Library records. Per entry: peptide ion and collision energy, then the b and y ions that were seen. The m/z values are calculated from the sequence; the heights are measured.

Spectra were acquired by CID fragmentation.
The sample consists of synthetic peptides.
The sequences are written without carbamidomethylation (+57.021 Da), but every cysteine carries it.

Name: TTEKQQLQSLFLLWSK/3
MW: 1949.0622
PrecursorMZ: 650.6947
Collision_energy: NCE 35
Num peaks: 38
203.103 3 b2
234.145 9 y2
267.158 1 y4²⁺
294.653 2 b5²⁺
323.700 3 y5²⁺
332.145 6 b3
358.682 3 b6²⁺
397.234 3 y6²⁺
415.224 12 b7²⁺
420.224 56 y3
453.776 5 y7²⁺
460.240 4 b4
479.254 29 b8²⁺
497.292 11 y8²⁺
522.770 27 b9²⁺
533.308 42 y4
561.321 29 y9²⁺
579.312 48 b10²⁺
588.299 9 b5
617.863 9 y10²⁺
646.392 3 y5
681.893 3 y11²⁺
709.388 44 b12²⁺
716.357 14 b6
745.922 4 y12²⁺
765.930 75 b13²⁺
793.461 100 y6
809.969 7 y13²⁺
829.441 17 b7
858.970 36 b14²⁺
874.491 64 y14²⁺
902.486 17 b15²⁺
906.545 17 y7
957.500 8 b8
993.577 38 y8
1044.532 2 b9
1121.635 11 y9
1157.616 3 b10

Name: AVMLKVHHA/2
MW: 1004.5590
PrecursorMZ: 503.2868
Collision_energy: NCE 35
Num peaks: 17
171.113 7 b2
227.114 20 y2
272.170 1 b5²⁺
302.153 17 b3
364.173 12 y3
390.233 1 b7²⁺
415.237 22 b4
418.234 100 y7²⁺
458.763 56 b8²⁺
463.241 21 y4
467.768 44 y8²⁺
543.332 3 b5
591.336 31 y5
642.401 9 b6
704.420 24 y6
779.460 34 b7
835.461 30 y7

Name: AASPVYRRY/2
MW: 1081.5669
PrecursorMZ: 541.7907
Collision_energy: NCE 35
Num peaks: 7
182.081 8 y1
230.114 8 b3
338.182 15 y2
427.238 38 y6²⁺
451.254 100 b8²⁺
470.754 31 y7²⁺
745.399 15 b7

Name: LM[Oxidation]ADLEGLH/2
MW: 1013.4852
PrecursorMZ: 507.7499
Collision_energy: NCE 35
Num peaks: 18
156.077 5 y1
228.116 1 y4²⁺
261.127 19 b2
326.182 10 y3
332.164 11 b3
342.172 3 y6²⁺
377.690 14 y7²⁺
447.191 8 b4
451.208 32 y8²⁺
455.225 15 y4
560.275 4 b5
568.309 13 y5
683.336 18 y6
689.317 5 b6
746.339 2 b7
754.373 100 y7
859.423 5 b8
901.408 3 y8

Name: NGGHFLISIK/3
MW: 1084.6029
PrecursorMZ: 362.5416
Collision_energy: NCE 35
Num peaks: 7
172.072 2 b2
174.118 7 y3²⁺
230.660 7 y4²⁺
347.229 91 y3
457.777 14 y8²⁺
460.313 26 y4
486.287 100 y9²⁺

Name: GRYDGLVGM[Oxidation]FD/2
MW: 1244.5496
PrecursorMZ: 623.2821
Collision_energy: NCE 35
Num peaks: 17
214.130 1 b2
281.113 34 y2
428.149 7 y3
483.229 16 b9²⁺
485.170 63 y4
492.220 9 b4
549.242 6 b5
556.763 68 b10²⁺
584.238 40 y5
662.326 42 b6
697.323 2 y6
754.344 6 y7
761.394 100 b7
818.416 5 b8
869.371 2 y8
965.451 39 b9
1032.434 3 y9

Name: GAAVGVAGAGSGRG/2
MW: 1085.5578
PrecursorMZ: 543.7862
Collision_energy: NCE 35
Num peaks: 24
200.103 7 b3
232.140 3 y2
289.162 13 y3
299.171 13 b4
356.193 9 b5
376.194 17 y4
433.215 50 y5
444.238 13 y11²⁺
455.261 31 b6
479.757 10 y12²⁺
504.252 19 y6
506.270 100 b13²⁺
515.275 2 y13²⁺
526.298 59 b7
561.274 92 y7
583.320 13 b8
632.311 68 y8
654.357 38 b9
711.378 18 b10
731.379 14 y9
788.401 52 y10
798.410 12 b11
855.432 3 b12
887.469 4 y11

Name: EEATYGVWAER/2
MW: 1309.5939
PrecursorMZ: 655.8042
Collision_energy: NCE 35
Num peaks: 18
259.092 3 b2
304.162 9 y2
330.130 3 b3
375.199 25 y3
431.177 5 b4
491.243 6 y8²⁺
526.762 7 y9²⁺
561.278 100 y4
594.241 9 b5
660.346 2 y5
717.368 88 y6
750.330 12 b7
880.431 37 y7
936.410 4 b8
981.479 12 y8
1007.447 3 b9
1052.516 15 y9
1136.490 3 b10

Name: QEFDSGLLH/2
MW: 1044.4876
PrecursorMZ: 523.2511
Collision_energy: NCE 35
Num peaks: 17
156.077 19 y1
258.108 17 b2
263.653 31 y5²⁺
269.161 35 y2
321.166 2 y6²⁺
382.245 19 y3
394.701 78 y7²⁺
405.177 9 b3
439.266 100 y4
459.222 15 y8²⁺
526.298 15 y5
607.236 2 b5
641.325 74 y6
664.257 2 b6
777.341 1 b7
788.394 53 y7
890.425 5 b8

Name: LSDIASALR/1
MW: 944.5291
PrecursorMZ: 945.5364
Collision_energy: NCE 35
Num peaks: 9
359.240 1 y3
429.234 3 b4
446.272 2 y4
500.271 3 b5
517.309 2 y5
630.393 100 y6
658.341 5 b7
745.420 7 y7
771.425 2 b8

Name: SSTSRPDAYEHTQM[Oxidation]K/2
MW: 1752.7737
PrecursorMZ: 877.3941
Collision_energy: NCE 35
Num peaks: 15
519.252 11 b5
523.254 11 y4
660.313 17 y5
666.794 11 b12²⁺
731.332 100 b7
790.362 6 y13²⁺
802.369 17 b8
804.341 44 b14²⁺
965.432 17 b9
1023.456 39 y8
1094.475 39 b10
1231.534 22 b11
1235.536 11 y10
1332.582 11 b12
1460.640 11 b13

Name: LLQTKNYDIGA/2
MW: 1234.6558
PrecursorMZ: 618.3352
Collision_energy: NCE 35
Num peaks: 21
227.175 9 b2
260.160 8 y3
355.234 10 b3
375.187 6 y4
390.698 2 y7²⁺
456.282 9 b4
488.759 40 b8²⁺
505.251 34 y9²⁺
538.251 21 y5
545.301 99 b9²⁺
561.793 7 y10²⁺
573.811 100 b10²⁺
584.377 11 b5
652.294 8 y6
698.420 6 b6
780.389 13 y7
861.483 19 b7
881.436 28 y8
976.510 58 b8
1009.495 24 y9
1089.594 29 b9

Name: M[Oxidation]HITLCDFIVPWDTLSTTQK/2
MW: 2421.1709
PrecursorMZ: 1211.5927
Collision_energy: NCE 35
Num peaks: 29
398.186 1 b3
477.267 1 y4
499.233 1 b4
564.299 2 y5
612.317 3 b5
677.383 2 y6
772.348 4 b6
778.430 5 y7
887.375 8 b7
893.457 4 y8
962.480 2 y16²⁺
1013.004 2 y17²⁺
1034.443 8 b8
1069.546 2 y18²⁺
1079.537 4 y9
1138.075 3 y19²⁺
1138.540 4 b19²⁺
1147.527 34 b9
1176.589 100 y10
1246.596 48 b10
1275.658 34 y11
1388.742 8 y12
1529.728 2 b12
1535.810 8 y13
1644.755 3 b13
1650.837 6 y14
1810.868 8 y15
1858.887 2 b15
1923.952 3 y16

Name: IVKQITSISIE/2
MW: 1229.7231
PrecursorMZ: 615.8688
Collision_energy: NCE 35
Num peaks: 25
213.160 6 b2
261.145 14 y2
341.255 6 b3
342.226 2 b6²⁺
348.177 34 y3
385.742 3 b7²⁺
442.284 7 b8²⁺
461.261 19 y4
469.313 10 b4
485.800 18 b9²⁺
509.793 3 y9²⁺
542.342 31 b10²⁺
548.293 30 y5
559.327 10 y10²⁺
582.397 54 b5
649.340 37 y6
683.445 43 b6
762.424 6 y7
770.477 18 b7
883.561 100 b8
890.483 21 y8
970.593 36 b9
1018.578 27 y9
1083.677 17 b10
1117.646 2 y10